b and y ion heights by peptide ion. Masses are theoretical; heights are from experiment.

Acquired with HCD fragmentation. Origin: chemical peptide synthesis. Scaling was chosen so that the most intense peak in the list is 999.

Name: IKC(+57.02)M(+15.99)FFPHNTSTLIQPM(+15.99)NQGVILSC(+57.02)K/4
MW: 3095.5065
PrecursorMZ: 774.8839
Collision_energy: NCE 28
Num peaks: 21
147.113 84 y1
242.186 37 b2
307.143 108 y2
394.175 235 y3
507.260 187 y4
549.252 31 b4
612.304 30 b15^3+
620.344 192 y5
631.815 999 y11^2+
646.799 57 b10^2+
690.315 57 b11^2+
696.321 30 b5
740.839 221 b12^2+
776.433 357 y7
797.381 603 b13^2+
843.389 94 b6
853.923 390 b14^2+
904.492 75 y8
917.953 492 b15^2+
1018.535 169 y9
1262.623 278 y11

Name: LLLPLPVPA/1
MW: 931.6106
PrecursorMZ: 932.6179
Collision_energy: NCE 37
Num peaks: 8
187.108 999 y2
227.175 300 b2
286.176 14 y3
340.259 49 b3
383.229 47 y4
437.312 93 b4
496.313 14 y5
593.366 13 y6

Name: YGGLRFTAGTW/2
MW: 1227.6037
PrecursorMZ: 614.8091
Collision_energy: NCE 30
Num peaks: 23
205.097 999 y1
221.092 94 b2
278.114 68 b3
306.145 324 y2
391.198 7 b4
398.211 7 b7^2+
433.730 14 b8^2+
434.203 11 y4
462.240 20 b9^2+
476.256 6 y8^2+
512.764 50 b10^2+
533.277 7 y10^2+
535.251 9 y5
547.299 85 b5
682.320 4 y6
694.367 34 b6
795.415 126 b7
866.452 269 b8
923.473 427 b9
951.505 12 y8
1008.526 69 y9
1024.521 586 b10
1065.548 103 y10

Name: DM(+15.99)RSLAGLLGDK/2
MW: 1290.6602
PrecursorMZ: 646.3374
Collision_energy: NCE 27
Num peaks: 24
147.113 84 y1
262.140 47 y2
263.070 4 b2
319.161 138 y3
419.171 12 b3
430.718 17 b8^2+
432.245 78 y4
487.260 7 b9^2+
506.203 4 b4
515.306 11 y10^2+
545.329 11 y5
573.285 8 b11^2+
588.824 999 y11^2+
602.351 42 y6
619.287 16 b5
673.388 27 y7
690.324 28 b6
747.345 19 b7
786.472 8 y8
860.429 77 b8
873.504 24 y9
973.514 68 b9
1030.535 34 b10
1145.562 62 b11

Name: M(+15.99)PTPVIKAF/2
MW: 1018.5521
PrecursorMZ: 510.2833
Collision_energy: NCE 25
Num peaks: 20
166.086 239 y1
237.123 353 y2
245.095 963 b2
289.189 6 y5^2+
337.715 147 y6^2+
346.143 446 b3
365.218 450 y3
388.239 323 y7^2+
392.225 30 b7^2+
427.744 447 b8^2+
436.766 128 y8^2+
443.196 8 b4
542.264 127 b5
577.371 81 y5
655.348 276 b6
674.424 999 y6
775.471 230 y7
783.443 121 b7
854.480 54 b8
872.524 148 y8

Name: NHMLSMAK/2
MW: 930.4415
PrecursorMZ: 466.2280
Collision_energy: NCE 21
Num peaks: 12
147.113 318 y1
218.150 184 y2
252.109 871 b2
349.190 55 y3
383.150 241 b3
409.207 639 y7^2+
436.222 117 y4
496.234 80 b4
549.307 282 y5
680.347 999 y6
714.306 99 b6
785.343 209 b7

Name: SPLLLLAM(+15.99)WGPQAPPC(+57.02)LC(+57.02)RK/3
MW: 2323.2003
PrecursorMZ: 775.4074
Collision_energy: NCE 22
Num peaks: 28
147.113 87 y1
185.092 157 b2
298.176 524 b3
411.260 653 b4
463.245 50 y3
465.736 498 y7^2+
501.255 101 y8^2+
524.344 541 b5
576.329 54 y4
613.810 353 y10^2+
637.428 386 b6
642.321 399 y11^2+
708.465 178 b7
735.361 383 y12^2+
736.359 275 y5
808.878 367 y13^2+
833.412 76 y6
844.397 955 y14^2+
855.501 94 b8
900.939 999 y15^2+
930.465 229 y7
957.481 979 y16^2+
1001.502 53 y8
1014.023 443 y17^2+
1041.580 155 b9
1070.565 102 y18^2+
1098.602 106 b10
1394.750 129 b13

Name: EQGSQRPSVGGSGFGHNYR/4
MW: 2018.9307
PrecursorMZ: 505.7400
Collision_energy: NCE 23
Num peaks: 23
175.119 7 y1
258.108 37 b2
295.146 10 y4^2+
323.656 11 y5^2+
351.162 5 y10^3+
397.191 6 y6^2+
425.701 16 y7^2+
445.546 50 y13^3+
452.225 20 y3
469.217 49 y8^2+
485.241 6 b9^2+
497.580 246 y14^3+
497.728 55 y9^2+
526.239 351 y10^2+
540.266 188 y15^3+
569.277 146 y16^3+
575.773 48 y11^2+
588.284 999 y17^3+
589.284 70 y4
619.289 38 y12^2+
630.970 17 y18^3+
646.306 28 y5
667.815 93 y13^2+

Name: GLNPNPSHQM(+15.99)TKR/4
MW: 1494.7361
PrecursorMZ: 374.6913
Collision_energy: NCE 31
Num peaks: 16
171.113 275 b2
175.119 376 y1
285.156 64 b3
303.214 41 y2
334.171 95 y8^3+
340.181 68 y5^2+
404.262 96 y3
404.536 242 y10^3+
408.711 347 y6^2+
452.227 293 y7^2+
500.753 999 y8^2+
551.297 79 y4
557.775 182 y9^2+
679.356 148 y5
816.414 74 y6
903.447 64 y7